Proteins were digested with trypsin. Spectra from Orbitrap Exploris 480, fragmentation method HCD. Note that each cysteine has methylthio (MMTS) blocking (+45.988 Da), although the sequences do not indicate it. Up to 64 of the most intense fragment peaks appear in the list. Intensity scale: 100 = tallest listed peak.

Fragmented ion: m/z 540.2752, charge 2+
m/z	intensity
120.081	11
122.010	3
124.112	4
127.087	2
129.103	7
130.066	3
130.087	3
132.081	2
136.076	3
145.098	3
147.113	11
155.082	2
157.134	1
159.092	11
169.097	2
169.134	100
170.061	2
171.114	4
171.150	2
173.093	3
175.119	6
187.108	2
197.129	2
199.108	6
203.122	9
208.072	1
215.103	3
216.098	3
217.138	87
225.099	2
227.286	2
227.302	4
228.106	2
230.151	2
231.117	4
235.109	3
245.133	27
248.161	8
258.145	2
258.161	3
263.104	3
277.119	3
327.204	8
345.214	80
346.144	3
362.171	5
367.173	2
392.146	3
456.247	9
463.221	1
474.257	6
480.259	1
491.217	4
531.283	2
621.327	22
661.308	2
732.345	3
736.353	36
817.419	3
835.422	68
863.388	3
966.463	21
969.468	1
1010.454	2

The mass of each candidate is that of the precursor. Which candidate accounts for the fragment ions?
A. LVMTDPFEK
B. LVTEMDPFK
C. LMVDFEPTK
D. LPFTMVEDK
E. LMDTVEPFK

C

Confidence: 0.99
Peak labels: {"120.081": "imm(F)", "129.103": "y1-H2O", "130.087": "y1-NH3", "147.113": "y1", "171.114": "internal PT-CO", "187.108": "internal VD-CO", "199.108": "internal PT", "203.122": "internal MV-CO", "215.103": "internal VD", "217.138": "a2", "230.151": "y2-H2O", "231.117": "internal MV", "235.109": "internal DF-CO", "245.133": "b2", "248.161": "y2", "263.104": "internal DF", "277.119": "internal FE", "327.204": "y3-H2O", "345.214": "y3", "346.144": "internal MVD", "362.171": "internal VDF", "392.146": "internal DFE", "456.247": "y4-H2O", "474.257": "y4", "491.217": "internal VDFE", "621.327": "y5", "736.353": "y6", "817.419": "y7-H2O", "835.422": "y7", "966.463": "y8"}